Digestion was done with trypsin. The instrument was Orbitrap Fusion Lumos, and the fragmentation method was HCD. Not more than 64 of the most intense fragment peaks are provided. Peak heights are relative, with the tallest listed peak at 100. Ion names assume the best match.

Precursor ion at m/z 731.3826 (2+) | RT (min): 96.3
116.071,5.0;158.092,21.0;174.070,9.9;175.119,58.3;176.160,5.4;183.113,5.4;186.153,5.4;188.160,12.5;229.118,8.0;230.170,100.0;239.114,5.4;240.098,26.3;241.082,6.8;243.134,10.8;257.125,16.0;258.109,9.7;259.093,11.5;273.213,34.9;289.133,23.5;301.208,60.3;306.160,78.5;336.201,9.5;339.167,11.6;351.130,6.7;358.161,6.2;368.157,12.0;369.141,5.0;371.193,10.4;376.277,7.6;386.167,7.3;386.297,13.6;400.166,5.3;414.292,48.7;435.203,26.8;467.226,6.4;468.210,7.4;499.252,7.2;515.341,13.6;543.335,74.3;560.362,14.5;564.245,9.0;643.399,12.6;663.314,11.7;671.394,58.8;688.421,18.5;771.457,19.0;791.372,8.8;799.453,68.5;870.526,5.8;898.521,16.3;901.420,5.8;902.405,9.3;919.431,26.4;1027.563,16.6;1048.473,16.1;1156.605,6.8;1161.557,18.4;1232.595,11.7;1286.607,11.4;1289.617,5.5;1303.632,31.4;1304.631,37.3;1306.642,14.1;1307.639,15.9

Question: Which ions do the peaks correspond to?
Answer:
ion	m/z
y1 +R	175.119
y2 +M	306.160
y3 +E	435.203
y4 +E	564.245
y5 +V	663.314
y6 +Q	791.372
y7 +Q	919.431
y8 +E	1048.473
y9 +L	1161.557
b1 +(tmt)-A	301.208
b2 +L	414.292
b3 +E	543.335
b4 +Q	671.394
b5 +Q	799.453
b6 +V	898.521
b7 +E	1027.563
b8 +E	1156.605
y1-NH3	158.092
y2-NH3	289.133
y7-H2O	901.420
y7-NH3	902.405
a1	273.213
a2	386.297
a3	515.341
a4	643.399
a5	771.457
a6	870.526
int(VE)	229.118
int(EQ-H2O)	240.098
int(EE-H2O)	241.082
int(LE)	243.134
int(QQ)	257.125
int(EQ)	258.109
int(EE)	259.093
int(VEE)	358.161
int(EQQ-H2O)	368.157
int(LEQ)	371.193
int(EQQ)	386.167
int(LEQQ)	499.252
intact tag	230.170

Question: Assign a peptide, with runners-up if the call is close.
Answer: (tmt)-ALEQQVEEMR, probability 99%

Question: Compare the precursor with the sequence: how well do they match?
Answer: Theoretical m/z 731.3821; mass error +0.7 ppm.

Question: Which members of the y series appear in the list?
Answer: y1, y2, y3, y4, y5, y6, y7, y8 and y9.

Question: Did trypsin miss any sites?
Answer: No missed sites.

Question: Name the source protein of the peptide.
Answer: Myosin-10 (A0A480HB69), residues 1529 to 1538; the same sequence is also encoded elsewhere (other genes: 12).